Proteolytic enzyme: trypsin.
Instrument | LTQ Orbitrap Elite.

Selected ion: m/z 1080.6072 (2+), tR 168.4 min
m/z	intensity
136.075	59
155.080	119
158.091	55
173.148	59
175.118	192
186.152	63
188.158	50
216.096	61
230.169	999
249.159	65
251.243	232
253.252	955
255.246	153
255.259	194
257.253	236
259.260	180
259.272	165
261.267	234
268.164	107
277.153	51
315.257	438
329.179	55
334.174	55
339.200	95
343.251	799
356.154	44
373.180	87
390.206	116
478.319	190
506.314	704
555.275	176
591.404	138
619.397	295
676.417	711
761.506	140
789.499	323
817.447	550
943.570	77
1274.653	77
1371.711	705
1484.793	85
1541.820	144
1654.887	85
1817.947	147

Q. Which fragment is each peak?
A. [(175.118, "y1"), (390.206, "y3"), (817.447, "y7"), (1274.653, "y12"), (1371.711, "y13"), (1484.793, "y14"), (1541.820, "y15"), (1654.887, "y16"), (1817.947, "y17"), (343.251, "b1"), (506.314, "b2"), (619.397, "b3"), (676.417, "b4"), (789.499, "b5"), (943.570, "b7"), (158.091, "y1-NH3"), (373.180, "y3-NH3"), (315.257, "a1"), (478.319, "a2"), (591.404, "a3"), (761.506, "a5"), (155.080, "internal PG"), (216.096, "internal SQ"), (249.159, "internal YI-CO"), (268.164, "internal GLP"), (277.153, "internal YI"), (329.179, "internal VQT"), (334.174, "internal YIG"), (339.200, "internal PGLA"), (555.275, "internal PGLATD"), (136.075, "imm Y"), (230.169, "tag ion")]

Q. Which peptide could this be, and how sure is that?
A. [+229.1629]-LYIGLPGLATDVQTVSQR
Conf.: 99%
Next best: none close